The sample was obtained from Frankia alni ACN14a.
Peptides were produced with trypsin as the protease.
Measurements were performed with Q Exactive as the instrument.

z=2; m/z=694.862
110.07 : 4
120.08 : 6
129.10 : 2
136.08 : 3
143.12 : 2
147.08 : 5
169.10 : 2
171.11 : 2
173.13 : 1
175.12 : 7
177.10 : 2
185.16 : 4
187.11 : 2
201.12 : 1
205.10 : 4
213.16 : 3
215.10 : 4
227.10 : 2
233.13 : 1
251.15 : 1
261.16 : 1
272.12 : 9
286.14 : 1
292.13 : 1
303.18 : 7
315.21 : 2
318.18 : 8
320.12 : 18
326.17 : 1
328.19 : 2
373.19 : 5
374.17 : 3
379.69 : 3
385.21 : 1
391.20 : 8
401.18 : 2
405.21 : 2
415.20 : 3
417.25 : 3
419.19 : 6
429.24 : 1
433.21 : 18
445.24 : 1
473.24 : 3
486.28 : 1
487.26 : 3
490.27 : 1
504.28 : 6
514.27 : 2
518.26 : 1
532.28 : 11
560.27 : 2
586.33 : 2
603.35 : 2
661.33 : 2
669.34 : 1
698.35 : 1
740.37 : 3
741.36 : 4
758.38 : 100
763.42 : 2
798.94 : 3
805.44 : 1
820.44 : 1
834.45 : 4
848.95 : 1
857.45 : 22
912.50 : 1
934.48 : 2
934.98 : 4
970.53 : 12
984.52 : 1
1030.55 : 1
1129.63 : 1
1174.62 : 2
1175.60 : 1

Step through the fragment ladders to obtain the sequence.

Precursor at m/z 694.862 and 2+, hence neutral mass 1387.709 Da.

y ions read from the C-terminal end; the starting point is water plus a proton (19.018):
y1 175.12: +156.10 = R
y2 303.18: +128.06 = Q
y? 560.27: +257.09 = a gap, perhaps C(+57.02) + P, or E + Q
y? 661.33: +101.06 = T
y? 758.38: +97.05 = P
y? 857.45: +99.07 = V
y? 970.53: +113.08 = L/I
y? 1174.62: +204.09 = a gap, perhaps F + G
Step from the final y ion to the whole peptide (MH+): 214.10 = a gap, perhaps D + V

b series | from N-terminus | start H+ (1.007):
b2 215.10: +214.09 = a gap, perhaps D + V
b3 272.12: +57.02 = G
b4 419.19: +147.07 = F
b5 532.28: +113.09 = L/I

Putting the steps together: <214.09>GFLVPT<257.09>QR. This is not a full sequence. L is written for L/I.

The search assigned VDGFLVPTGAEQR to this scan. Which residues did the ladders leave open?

- VD: calculated 214.095, observed 214.09
- GAE: calculated 257.101, observed 257.09
Calculated mass 1387.710 Da; observed 1387.709 Da.

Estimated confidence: 99%
Interpreted peaks: 120.08 is imm(F) | 175.12 is y1+ | 177.10 is int(GF-CO) | 185.16 is int(LV-CO) | 187.11 is a2+ | 205.10 is int(GF) | 213.16 is int(LV) | 215.10 is b2+ | 261.16 is int(FL) | 272.12 is b3+ | 303.18 is y2+ | 318.18 is int(GFL) | 320.12 is int(DGF) | 379.69 is y7++ | 391.20 is a4+ | 401.18 is b4-H2O+ | 415.20 is y3-NH3+ | 417.25 is int(GFLV) | 419.19 is b4+ | 433.21 is int(DGFL) | 504.28 is a5+ | 514.27 is b5-H2O+ | 532.28 is b5+ | 560.27 is y5+ | 661.33 is y6+ | 740.37 is y7-H2O+ | 741.36 is y7-NH3+ | 758.38 is y7+ | 857.45 is y8+ | 970.53 is y9+ | 1174.62 is y11+